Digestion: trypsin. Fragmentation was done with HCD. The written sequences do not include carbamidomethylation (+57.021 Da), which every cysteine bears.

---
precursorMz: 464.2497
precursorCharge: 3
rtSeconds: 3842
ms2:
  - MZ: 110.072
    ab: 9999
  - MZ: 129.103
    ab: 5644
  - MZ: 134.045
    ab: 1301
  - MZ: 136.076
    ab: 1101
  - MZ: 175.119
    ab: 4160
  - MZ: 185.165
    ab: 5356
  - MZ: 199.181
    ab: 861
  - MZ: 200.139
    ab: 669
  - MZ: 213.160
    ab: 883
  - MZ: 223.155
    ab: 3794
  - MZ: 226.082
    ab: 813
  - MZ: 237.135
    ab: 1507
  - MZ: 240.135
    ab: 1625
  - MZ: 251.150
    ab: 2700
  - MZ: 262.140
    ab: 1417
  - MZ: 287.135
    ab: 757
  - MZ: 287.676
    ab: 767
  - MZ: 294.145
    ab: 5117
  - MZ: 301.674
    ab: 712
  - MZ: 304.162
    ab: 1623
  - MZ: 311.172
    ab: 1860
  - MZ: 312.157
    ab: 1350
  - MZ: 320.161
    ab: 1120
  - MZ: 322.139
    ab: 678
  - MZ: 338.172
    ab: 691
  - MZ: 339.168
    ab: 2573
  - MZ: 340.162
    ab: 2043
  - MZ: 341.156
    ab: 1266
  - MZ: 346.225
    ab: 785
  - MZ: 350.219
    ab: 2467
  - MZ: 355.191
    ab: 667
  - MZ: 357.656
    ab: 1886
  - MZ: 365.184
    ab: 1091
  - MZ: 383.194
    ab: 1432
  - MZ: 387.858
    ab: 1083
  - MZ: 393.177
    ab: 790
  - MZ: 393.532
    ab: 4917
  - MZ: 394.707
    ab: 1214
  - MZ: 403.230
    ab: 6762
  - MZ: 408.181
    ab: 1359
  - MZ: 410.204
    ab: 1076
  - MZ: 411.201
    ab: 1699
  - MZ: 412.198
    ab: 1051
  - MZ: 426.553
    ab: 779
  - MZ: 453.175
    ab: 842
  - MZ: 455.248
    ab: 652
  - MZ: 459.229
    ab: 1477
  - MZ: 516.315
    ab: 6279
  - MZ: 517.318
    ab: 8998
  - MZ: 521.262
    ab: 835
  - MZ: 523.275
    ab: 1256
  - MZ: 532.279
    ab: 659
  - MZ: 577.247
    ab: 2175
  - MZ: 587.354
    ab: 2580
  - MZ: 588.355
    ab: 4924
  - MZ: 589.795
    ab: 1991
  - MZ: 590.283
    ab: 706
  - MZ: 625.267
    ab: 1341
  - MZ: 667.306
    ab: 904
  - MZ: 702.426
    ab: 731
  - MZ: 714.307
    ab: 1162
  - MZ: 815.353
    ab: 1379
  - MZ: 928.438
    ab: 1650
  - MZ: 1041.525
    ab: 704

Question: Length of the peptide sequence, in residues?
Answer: Number of residues: 12.

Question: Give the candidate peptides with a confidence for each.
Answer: LVHIITHGEEKD
Match confidence: 0.99
Lower-ranked matches: none in contention

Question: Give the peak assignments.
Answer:
110.072 imm(H)
185.165 a2
393.532 y10^3
350.219 b3
577.247 y5
589.795 y10^2
357.656 y6^2
928.438 y8
262.140 y2
815.353 y7
408.181 y7^2
134.045 y1
714.307 y6
213.160 b2
453.175 internal-HGEE
521.262 y9^2
426.553 y11^3
1041.525 y9